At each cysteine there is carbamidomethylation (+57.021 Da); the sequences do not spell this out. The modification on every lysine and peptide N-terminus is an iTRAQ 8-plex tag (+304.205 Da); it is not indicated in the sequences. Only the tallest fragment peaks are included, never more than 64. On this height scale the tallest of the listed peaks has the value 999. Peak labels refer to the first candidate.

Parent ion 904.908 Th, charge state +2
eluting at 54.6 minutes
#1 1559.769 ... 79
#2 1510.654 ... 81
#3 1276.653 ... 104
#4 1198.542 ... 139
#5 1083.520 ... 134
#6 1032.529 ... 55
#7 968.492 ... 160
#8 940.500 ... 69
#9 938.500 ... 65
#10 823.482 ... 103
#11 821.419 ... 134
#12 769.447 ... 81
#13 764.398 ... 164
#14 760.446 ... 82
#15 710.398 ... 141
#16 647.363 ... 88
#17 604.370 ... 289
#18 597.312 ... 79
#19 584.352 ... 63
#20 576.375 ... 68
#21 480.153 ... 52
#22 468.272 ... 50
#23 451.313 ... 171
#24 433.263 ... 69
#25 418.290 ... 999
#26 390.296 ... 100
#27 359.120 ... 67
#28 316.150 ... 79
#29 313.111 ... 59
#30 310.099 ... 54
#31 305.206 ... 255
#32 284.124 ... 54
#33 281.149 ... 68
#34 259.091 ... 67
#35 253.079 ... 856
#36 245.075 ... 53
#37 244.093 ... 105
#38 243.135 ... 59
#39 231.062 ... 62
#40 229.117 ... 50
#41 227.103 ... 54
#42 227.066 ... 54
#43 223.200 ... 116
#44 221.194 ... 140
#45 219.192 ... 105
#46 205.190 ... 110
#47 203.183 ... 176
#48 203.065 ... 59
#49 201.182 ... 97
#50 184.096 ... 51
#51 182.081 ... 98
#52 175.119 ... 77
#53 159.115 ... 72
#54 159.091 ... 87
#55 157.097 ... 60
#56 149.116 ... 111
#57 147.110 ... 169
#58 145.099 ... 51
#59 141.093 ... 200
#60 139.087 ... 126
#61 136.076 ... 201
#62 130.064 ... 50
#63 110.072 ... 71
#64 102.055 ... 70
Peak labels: 182.081 y1 +Y, 281.149 y2 +V, 418.290 b1 +I, 604.370 b2 +W, 764.398 b3 +C, 821.419 b4 +G, 968.492 b5 +F, 1083.520 b6 +D, 1198.542 b7 +D, 1510.654 b10-H2O, 390.296 a1, 576.375 a2, 940.500 a5, 359.120 DDQ internal, 480.153 CGFD internal, 136.076 Y immonium, 159.091 W immonium
Top hit: IWCGFDDQDSVY, 99%
Formula: C74[13C]7H113N18[15N]O26S | Calculated monoisotopic mass: 1807.8030 Da | Bonds covered: 9 of 11 | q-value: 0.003

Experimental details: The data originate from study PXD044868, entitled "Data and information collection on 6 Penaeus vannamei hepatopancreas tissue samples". Sampled organism(s): Penaeus vannamei. Conditions of this sample: material: hepatopancreas; treatment: white spot syndrome virus infection; time: 12 h post infection. The digesting enzyme was trypsin. MS instrument: Q Exactive HF.